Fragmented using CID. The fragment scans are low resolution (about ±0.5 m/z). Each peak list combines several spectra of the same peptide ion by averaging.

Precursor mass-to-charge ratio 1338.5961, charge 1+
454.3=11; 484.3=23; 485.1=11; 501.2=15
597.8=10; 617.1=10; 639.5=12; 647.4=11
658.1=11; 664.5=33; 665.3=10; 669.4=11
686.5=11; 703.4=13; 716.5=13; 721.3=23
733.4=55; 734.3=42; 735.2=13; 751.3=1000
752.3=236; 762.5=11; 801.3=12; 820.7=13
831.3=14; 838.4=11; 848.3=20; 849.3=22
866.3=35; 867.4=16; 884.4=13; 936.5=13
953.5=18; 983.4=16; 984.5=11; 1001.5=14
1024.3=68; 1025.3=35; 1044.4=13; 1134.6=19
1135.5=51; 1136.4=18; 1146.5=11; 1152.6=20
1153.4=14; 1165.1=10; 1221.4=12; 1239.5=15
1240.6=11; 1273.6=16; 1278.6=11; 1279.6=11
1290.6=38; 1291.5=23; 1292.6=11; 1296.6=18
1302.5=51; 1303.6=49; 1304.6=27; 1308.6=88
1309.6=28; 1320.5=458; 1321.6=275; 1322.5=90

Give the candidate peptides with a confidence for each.
VSQASDSYYYR (near certain)

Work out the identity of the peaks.
y5 751.3 | y5 iso1 752.3 | y6 866.3 | y6 iso1 867.4 | parent-18 1320.5

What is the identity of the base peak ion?
m/z 751.3 is labelled y5, which refers to the last 5 residues (SYYYR), charge 1+.